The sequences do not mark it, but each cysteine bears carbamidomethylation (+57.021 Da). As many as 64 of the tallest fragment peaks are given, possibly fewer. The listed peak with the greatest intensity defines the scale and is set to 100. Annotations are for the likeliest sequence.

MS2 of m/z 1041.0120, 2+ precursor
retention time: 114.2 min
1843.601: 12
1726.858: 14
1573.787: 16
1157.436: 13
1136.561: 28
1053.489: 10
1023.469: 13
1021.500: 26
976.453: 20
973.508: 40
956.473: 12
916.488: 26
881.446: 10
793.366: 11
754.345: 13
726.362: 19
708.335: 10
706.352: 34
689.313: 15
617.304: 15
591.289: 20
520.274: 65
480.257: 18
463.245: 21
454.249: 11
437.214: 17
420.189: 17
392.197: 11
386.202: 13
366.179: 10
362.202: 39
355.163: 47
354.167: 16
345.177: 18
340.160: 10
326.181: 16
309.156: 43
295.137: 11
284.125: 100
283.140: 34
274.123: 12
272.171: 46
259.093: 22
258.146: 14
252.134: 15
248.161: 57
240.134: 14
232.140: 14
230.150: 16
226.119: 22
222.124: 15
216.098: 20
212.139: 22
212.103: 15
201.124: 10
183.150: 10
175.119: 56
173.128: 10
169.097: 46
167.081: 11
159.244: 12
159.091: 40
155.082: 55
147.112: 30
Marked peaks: 147.112 -> y1 +K, 248.161 -> y2 +T, 362.202 -> y3 +N, 463.245 -> y4 +T, 520.274 -> y5 +G, 706.352 -> y6 +W, 916.488 -> y8 +PL, 973.508 -> y9 +G, 1136.561 -> y10 +Y, 1726.858 -> y17, 169.097 -> b2 +AP, 240.134 -> b3 +A, 355.163 -> b4 +D, 230.150 -> y2-H2O, 345.177 -> y3-NH3, 956.473 -> y9-NH3, 222.124 -> b3-H2O, 212.139 -> a3, 155.082 -> int(PG), 212.103 -> int(GPG), 216.098 -> int(TN), 252.134 -> int(PGP), 283.140 -> int(PGQ), 284.125 -> int(PAD), 309.156 -> int(PGPG), 340.160 -> int(GPGQ), 437.214 -> int(PGPGQ), 159.091 -> W immonium
Putative IDs:
1. APADPGPGPGQYGPLWGTNTK	99%
Modified residues: none
Formula: C94H137N25O29
Precursor mass error: +3.9 ppm
Bonds covered: 12 of 20
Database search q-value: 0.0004
Species: Chlamydomonas reinhardtii
Observed mass: 2080.009 Da

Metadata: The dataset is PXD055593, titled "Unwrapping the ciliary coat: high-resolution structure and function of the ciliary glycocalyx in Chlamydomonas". Organism: Chlamydomonas reinhardtii. Recorded for this sample: strain: M32; genotype: wild type; material: isolated cilia. Proteins were subjected to digestion with trypsin. Which instrument and fragmentation? Q Exactive HF and HCD.